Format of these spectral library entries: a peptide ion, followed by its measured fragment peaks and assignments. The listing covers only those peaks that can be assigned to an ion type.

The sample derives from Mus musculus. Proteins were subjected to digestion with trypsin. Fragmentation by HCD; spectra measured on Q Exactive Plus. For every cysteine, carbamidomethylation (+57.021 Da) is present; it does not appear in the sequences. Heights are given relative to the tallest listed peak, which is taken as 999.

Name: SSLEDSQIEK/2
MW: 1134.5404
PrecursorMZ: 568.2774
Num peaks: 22
84.045 270 imm. E-H2O
84.081 164 imm. K-NH3
86.097 999 imm. L/I
101.071 129 imm. Q
102.055 228 imm. E
129.102 232 y1-H2O
130.086 99 y1-NH3
147.076 306 a2
147.112 211 y1
157.061 44 b2-H2O
175.071 178 b2
258.144 87 y2-H2O
270.144 189 b3-H2O
276.156 92 y2
331.124 55 int DSQ
389.239 80 y3
460.164 55 int EDSQ
604.332 142 y5
719.355 334 y6
830.388 113 y7-H2O
848.397 389 y7
961.478 145 y8
Probability: 99%